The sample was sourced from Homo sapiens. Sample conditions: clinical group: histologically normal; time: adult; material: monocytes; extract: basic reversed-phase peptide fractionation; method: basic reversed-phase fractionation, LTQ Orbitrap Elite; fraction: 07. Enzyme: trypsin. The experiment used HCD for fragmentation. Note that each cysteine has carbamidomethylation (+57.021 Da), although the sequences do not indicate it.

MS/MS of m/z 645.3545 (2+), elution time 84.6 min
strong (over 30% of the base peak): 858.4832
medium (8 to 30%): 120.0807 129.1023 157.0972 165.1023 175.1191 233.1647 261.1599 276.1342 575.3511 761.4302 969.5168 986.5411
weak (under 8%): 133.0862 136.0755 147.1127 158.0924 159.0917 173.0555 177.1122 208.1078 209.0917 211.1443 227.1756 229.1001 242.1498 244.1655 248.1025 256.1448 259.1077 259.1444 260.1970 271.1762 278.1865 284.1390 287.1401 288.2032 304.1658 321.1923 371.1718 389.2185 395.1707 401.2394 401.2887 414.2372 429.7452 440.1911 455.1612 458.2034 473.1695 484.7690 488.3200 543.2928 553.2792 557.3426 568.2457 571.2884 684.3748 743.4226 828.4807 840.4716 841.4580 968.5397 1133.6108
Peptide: [Carbamyl]-LFQPWSSLLR (firm)
PTMs: carbamylation on the N-terminus
Formula: C61H92N16O15
Error: +1.3 ppm
Protein: E3 ubiquitin-protein ligase CBL (CBL, P22681)
Position in protein: 247-256
Species: Homo sapiens
Measured neutral mass: 1288.694 Da
Order not fixed by the main ion series: none
Interpreted peaks:
* 120.0807 = Imm-F
* 129.1023 = a(1)
* 157.0972 = b(1)
* 158.0924 = y(1)-NH3
* 159.0917 = Imm-W
* 175.1191 = y(1)
* 227.1756 = internal LL
* 256.1448 = internal PW-CO
* 271.1762 = y(2)-NH3
* 276.1342 = internal FQ
* 284.1390 = internal PW
* 288.2032 = y(2)
* 304.1658 = b(2)
* 371.1718 = internal PWS
* 401.2394 = internal SSLL
* 401.2887 = y(3)
* 429.7452 = y(7)²⁺
* 458.2034 = internal PWSS
* 484.7690 = y(8)-H2O²⁺
* 488.3200 = y(4)
* 557.3426 = y(5)-H2O
* 571.2884 = internal PWSSL
* 575.3511 = y(5)
* 684.3748 = internal PWSSLL
* 743.4226 = y(6)-H2O
* 761.4302 = y(6)
* 840.4716 = y(7)-H2O
* 841.4580 = y(7)-NH3
* 858.4832 = y(7)
* 968.5397 = y(8)-H2O
* 969.5168 = y(8)-NH3
* 986.5411 = y(8)
* 1133.6108 = y(9)